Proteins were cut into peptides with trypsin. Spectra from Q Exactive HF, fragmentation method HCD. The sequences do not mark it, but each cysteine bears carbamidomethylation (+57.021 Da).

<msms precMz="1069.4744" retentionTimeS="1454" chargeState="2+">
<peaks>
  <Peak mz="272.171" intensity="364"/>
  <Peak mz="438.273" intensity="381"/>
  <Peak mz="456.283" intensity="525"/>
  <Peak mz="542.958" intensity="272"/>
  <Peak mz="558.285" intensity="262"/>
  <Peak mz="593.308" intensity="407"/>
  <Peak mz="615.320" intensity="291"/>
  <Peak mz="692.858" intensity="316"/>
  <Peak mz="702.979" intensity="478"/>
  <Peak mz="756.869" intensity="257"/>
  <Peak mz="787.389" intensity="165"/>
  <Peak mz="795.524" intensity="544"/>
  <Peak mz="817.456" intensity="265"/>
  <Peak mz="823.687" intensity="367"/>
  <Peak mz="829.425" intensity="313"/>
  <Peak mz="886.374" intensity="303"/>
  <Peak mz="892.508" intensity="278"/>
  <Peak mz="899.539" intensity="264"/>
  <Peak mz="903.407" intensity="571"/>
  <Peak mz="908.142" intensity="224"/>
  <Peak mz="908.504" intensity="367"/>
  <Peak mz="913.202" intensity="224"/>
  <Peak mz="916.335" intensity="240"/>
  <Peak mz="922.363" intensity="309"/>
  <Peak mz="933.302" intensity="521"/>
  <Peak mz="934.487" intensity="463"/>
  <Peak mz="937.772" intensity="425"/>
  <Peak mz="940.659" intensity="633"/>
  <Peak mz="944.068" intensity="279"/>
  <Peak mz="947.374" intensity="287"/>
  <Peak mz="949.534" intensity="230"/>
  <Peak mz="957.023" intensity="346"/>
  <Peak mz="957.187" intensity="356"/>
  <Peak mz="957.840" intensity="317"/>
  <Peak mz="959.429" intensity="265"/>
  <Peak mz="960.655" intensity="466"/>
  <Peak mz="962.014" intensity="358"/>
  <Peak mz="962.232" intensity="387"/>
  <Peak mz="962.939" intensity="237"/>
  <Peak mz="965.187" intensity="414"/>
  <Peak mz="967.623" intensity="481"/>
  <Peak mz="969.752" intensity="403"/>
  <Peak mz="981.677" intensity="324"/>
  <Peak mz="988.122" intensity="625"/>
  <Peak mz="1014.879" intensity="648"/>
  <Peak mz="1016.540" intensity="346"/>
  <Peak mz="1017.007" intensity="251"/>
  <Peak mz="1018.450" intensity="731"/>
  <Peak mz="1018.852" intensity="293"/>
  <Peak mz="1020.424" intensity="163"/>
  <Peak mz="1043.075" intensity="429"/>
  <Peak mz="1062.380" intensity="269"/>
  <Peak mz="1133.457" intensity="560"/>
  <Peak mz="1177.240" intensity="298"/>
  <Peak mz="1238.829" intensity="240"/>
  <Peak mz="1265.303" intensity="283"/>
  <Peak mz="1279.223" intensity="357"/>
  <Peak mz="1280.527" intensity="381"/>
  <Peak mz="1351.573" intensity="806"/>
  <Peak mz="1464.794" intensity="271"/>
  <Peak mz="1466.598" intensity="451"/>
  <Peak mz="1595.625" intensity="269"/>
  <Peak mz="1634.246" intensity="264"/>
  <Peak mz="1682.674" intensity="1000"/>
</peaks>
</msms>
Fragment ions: y_2 = 272.171, y_6 = 615.320, y_8 = 903.407, y_9 = 1018.450, y_10 = 1133.457, y_11 = 1280.527, y_12 = 1351.573, y_13 = 1466.598, y_14 = 1595.625, y_15 = 1682.674, b_4 = 456.283, b_7 = 787.389, y_8-NH3 = 886.374, b_4-H2O = 438.273
Likeliest peptide: VDKLSEDAFDDQCTGANPR
Chance of being right: 0.99
Molecular formula: C87H136N26O35S; Mass error: -1.9 ppm; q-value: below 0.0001; Measured neutral mass: 2136.934 Da